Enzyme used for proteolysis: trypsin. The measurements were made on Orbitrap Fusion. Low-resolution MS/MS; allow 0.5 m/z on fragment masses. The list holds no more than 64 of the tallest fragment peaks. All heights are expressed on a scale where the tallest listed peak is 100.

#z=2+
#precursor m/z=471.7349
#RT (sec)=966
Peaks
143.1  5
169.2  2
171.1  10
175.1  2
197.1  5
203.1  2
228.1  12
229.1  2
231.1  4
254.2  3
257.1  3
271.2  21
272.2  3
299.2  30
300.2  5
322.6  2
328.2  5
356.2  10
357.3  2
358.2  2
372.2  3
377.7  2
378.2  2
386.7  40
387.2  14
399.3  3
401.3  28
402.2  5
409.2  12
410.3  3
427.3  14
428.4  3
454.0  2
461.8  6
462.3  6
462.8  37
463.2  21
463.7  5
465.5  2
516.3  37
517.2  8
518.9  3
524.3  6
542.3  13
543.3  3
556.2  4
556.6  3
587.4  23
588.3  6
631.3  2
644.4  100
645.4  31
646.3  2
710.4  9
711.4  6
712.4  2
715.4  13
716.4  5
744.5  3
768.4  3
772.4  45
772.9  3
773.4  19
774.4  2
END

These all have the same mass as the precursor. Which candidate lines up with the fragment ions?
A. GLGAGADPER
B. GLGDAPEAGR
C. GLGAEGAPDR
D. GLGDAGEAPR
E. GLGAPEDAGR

Choose A, GLGAGADPER.

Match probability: 0.99
Assignments: 175.1 is y1 +R | 401.3 is y3 +PE | 516.3 is y4 +D | 587.4 is y5 +A | 644.4 is y6 +G | 715.4 is y7 +A | 772.4 is y8 +G | 386.7 is y8++ | 171.1 is b2 +GL | 228.1 is b3 +G | 299.2 is b4 +A | 356.2 is b5 +G | 427.3 is b6 +A | 542.3 is b7 +D | 768.4 is b9 +PE | 409.2 is b6-H2O | 524.3 is b7-H2O | 143.1 is a2 | 271.2 is a4 | 328.2 is a5 | 399.3 is a6 | 462.8 is prec-H2O++ | 357.3 is b5 M+1 | 402.2 is y3 M+1 | 410.3 is b6-H2O M+1 | 428.4 is b6 M+1 | 517.2 is y4 M+1 | 543.3 is b7 M+1 | 588.3 is y5 M+1 | 645.4 is y6 M+1 | 716.4 is y7 M+1